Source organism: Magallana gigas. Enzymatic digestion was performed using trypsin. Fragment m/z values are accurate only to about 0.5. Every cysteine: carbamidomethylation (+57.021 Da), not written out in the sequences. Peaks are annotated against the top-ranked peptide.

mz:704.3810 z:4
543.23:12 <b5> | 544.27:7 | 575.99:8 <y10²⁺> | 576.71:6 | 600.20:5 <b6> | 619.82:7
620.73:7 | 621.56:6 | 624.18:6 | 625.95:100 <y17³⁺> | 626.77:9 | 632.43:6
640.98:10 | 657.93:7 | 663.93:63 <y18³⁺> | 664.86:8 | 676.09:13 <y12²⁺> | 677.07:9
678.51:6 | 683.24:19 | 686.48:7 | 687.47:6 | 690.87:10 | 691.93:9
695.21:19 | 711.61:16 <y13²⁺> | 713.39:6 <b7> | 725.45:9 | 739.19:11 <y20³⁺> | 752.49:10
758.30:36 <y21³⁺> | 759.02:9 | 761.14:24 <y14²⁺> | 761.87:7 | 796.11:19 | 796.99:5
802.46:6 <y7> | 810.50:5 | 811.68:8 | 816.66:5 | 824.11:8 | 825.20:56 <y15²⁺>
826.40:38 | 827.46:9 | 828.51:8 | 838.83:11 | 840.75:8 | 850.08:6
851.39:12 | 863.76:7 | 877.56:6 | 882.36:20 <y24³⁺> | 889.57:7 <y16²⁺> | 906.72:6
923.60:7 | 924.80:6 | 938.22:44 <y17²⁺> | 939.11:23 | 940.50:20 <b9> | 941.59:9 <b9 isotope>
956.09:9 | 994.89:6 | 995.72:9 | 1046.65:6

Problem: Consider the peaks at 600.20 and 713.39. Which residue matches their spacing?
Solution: Peak-to-peak difference 113.19; matches leucine or isoleucine (L/I), residue mass 113.08.

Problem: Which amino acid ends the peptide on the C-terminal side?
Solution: K, that is, lysine.

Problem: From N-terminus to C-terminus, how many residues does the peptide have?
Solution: Peptide length = 26 residues.

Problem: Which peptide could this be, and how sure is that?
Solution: GIMQLGLLNPEQVASLHPNGPLTTWK
Confidence: 99%

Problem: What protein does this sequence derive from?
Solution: Saccharopine dehydrogenase (NAD(+), L-glutamate-forming) (A0A8W8LL21), residues 784 to 809 (not unique: other genes encoding it, 1).

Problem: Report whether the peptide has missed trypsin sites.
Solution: The peptide contains none.

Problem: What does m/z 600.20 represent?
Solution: The m/z 600.20 peak is b6, meaning the first 6 residues (GIMQLG), charge 1+.

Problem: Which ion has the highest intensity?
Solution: m/z 625.95: y17³⁺, the last 17 residues (PEQVASLHPNGPLTTWK), charge 3+.